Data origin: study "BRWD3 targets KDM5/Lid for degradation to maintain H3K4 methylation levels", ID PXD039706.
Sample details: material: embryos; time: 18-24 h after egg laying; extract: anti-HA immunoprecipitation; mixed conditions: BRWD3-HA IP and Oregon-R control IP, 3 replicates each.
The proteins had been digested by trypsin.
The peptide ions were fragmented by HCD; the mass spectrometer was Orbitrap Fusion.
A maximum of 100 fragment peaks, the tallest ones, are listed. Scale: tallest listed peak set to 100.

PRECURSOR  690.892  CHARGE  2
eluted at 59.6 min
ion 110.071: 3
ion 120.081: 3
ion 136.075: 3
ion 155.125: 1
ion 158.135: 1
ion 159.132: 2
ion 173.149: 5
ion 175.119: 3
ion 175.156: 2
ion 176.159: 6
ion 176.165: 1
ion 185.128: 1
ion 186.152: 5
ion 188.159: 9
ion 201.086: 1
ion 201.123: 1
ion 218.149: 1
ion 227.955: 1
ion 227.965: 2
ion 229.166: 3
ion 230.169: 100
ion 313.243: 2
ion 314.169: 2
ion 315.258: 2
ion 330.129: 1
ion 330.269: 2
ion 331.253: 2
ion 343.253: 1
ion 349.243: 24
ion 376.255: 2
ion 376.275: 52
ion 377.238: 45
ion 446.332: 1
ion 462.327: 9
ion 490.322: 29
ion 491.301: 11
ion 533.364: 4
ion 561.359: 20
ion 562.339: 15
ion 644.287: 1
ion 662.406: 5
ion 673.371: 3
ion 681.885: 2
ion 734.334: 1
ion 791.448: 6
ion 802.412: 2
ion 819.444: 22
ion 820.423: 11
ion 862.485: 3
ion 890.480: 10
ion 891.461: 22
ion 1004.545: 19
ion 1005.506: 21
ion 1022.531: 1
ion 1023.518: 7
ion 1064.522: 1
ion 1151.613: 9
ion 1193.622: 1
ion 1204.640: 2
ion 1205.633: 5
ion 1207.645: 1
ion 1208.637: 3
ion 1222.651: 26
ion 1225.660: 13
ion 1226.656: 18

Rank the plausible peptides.
[+229.1629]-FLAEEADK[+229.1629], probability 99%

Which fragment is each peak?
F immonium 120.081; int. LA 185.128; int. AE 201.086; intact tag 230.169; int. LAE 314.169; int. AEE 330.129; a1+ 349.243; y1+ 376.275; b1+ 377.238; a2+ 462.327; b2+ 490.322; y2+ 491.301; a3+ 533.364; b3+ 561.359; y3+ 562.339; y4-H2O+ 673.371; precursor-H2O++ 681.885; a5+ 791.448; y5-H2O+ 802.412; b5+ 819.444; y5+ 820.423; a6+ 862.485; b6+ 890.480; y6+ 891.461; y7+ 1004.545; b7+ 1005.506

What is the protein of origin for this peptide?
Tropomyosin-1, isoforms 33/34 (Tm1, P49455), residues 153 to 160; number of other genes with the same peptide: 1.

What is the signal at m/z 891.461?
The peak at m/z 891.461 is y6+: the last 6 residues (AEEADK), charge 1+.

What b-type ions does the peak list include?
b1, b2, b3, b5, b6 and b7.

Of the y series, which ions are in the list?
y1, y2, y3, y5, y6 and y7.